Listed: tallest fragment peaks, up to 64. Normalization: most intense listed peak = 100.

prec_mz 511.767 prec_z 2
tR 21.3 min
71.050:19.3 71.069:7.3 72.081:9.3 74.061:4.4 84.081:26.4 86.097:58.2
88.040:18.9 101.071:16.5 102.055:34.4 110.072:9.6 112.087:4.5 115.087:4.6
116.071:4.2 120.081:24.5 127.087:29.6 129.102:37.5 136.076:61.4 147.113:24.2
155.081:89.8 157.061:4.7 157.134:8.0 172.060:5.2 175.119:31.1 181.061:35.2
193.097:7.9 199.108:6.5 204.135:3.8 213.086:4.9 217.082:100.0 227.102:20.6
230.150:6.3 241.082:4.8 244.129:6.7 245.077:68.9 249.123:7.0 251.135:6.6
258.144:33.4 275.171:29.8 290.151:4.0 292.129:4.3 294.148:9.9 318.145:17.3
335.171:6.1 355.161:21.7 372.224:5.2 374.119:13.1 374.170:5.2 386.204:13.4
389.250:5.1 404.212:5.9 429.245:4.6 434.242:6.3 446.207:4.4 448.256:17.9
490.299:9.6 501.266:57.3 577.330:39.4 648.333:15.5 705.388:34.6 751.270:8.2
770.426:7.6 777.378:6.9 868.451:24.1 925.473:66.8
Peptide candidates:
  PGYQSTLTR (prob. 0.99)
Formula: C44H71N13O15; Theoretical neutral mass: 1021.5193 Da; Explained intensity: 39%; Bonds covered: 7 of 8; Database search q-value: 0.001; Precursor neutral mass: 1021.519 Da
Annotated peaks:
imm(T) 74.061
imm(L/I) 86.097
imm(Q) 101.071
imm(R-17) 112.087
a2 127.087
imm(Y) 136.076
b2 155.081
y1 175.119
a3 290.151
b3 318.145
y3-17 372.224
y3 389.250
b4 446.207
y4 490.299
y5 577.330
y6 705.388
y7 868.451
y8 925.473

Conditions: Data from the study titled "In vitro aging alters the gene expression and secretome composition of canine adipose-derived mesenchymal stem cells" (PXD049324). The material is from Canis lupus familiaris. Recorded for this sample: strain: adipose-derived mesenchymal stem cells; material: secretome (conditioned culture medium); health: healthy donor; medium: serum-free DMEM low glucose, 48 h; extract: TCA/deoxycholate protein precipitation, trypsin digest. The proteins underwent trypsin digestion. Measurements were performed with Q Exactive Plus as the instrument.